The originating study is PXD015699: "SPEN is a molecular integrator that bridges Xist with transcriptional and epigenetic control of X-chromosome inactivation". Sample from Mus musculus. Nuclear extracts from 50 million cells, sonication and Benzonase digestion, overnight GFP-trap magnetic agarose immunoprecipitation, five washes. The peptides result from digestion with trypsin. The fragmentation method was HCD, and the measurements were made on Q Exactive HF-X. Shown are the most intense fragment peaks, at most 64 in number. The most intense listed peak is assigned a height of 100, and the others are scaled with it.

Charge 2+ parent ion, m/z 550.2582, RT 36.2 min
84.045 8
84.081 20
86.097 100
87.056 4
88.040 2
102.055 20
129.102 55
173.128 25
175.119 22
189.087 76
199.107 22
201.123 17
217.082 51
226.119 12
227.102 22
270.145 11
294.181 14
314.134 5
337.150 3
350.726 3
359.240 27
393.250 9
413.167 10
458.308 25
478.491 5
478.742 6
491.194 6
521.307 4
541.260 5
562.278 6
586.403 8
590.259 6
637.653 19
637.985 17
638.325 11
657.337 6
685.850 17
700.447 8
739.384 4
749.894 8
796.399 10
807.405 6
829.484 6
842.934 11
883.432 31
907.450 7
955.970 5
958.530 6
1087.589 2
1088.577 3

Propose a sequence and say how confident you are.
SESGSMQVFK [0.99]

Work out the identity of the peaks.
- 189.087: a2
- 129.102: y1-H2O
- 217.082: b2
- 883.432: y8
- 84.081: imm(K-NH3)
- 102.055: imm(E)
- 294.181: y2
- 796.399: y7
- 393.250: y3
- 84.045: imm(E-H2O)
- 541.260: parent-H2O(2+)
- 739.384: y6
- 521.307: y4
Another precursor seems to contribute: LSSPEADKGPEEEENKVLAR (4+, m/z 550.28): y1 175.119, b2 201.123, y3 359.240, y4 458.308, y5 586.403, y6 700.447, y7 829.484, y8 958.530